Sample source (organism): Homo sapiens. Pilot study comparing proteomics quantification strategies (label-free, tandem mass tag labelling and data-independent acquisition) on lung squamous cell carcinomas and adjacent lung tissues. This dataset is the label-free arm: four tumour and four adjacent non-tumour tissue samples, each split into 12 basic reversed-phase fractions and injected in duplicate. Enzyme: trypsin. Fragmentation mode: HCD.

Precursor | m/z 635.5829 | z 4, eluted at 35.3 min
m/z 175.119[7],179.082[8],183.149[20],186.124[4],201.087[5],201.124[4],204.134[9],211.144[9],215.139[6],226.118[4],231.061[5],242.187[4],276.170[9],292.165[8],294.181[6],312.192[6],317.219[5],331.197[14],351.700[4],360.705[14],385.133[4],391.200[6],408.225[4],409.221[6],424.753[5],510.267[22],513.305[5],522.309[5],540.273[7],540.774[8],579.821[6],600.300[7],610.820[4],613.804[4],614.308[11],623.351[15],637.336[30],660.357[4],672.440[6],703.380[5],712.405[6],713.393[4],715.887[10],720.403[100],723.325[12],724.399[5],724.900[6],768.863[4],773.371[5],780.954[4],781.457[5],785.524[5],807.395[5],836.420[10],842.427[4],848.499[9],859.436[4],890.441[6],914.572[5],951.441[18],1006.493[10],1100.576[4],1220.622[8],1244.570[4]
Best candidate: (carb)-YKDGTELELKENDIKPLTSFR (prob. 90%)
PTMs: carbamylation on the N-terminus
Theoretical neutral mass: 2538.2966 Da
Precursor mass error: +2.3 ppm
Protein: Delta(14)-sterol reductase LBR (LBR, Q14739)
Protein positions: 41-61
Order taken from the database: Y1-L9, E11-I14, S19-F20
What each peak is:
m/z 175.119[7] (y1),179.082[8] (a1),183.149[20] (internal PL-CO),186.124[4] (none),201.087[5] (none),201.124[4] (none),204.134[9] (none),211.144[9] (internal PL),215.139[6] (internal LT),226.118[4] (none),231.061[5] (none),242.187[4] (internal LK),276.170[9] (none),292.165[8] (none),294.181[6] (internal PLT-H2O),312.192[6] (internal PLT),317.219[5] (none),331.197[14] (none),351.700[4] (y6-H2O++),360.705[14] (y6++),385.133[4] (none),391.200[6] (none),408.225[4] (none),409.221[6] (y3),424.753[5] (y7++),510.267[22] (y4),513.305[5] (none),522.309[5] (none),540.273[7] (none),540.774[8] (none),579.821[6] (none),600.300[7] (none),610.820[4] (none),613.804[4] (none),614.308[11] (none),623.351[15] (y5),637.336[30] (none),660.357[4] (y11++),672.440[6] (none),703.380[5] (y6-NH3),712.405[6] (none),713.393[4] (none),715.887[10] (y12-NH3++),720.403[100] (y6),723.325[12] (none),724.399[5] (y12++),724.900[6] (y12++ M+1),768.863[4] (none),773.371[5] (none),780.954[4] (none),781.457[5] (none),785.524[5] (none),807.395[5] (none),836.420[10] (none),842.427[4] (none),848.499[9] (y7),859.436[4] (none),890.441[6] (none),914.572[5] (none),951.441[18] (none),1006.493[10] (none),1100.576[4] (none),1220.622[8] (b10),1244.570[4] (none)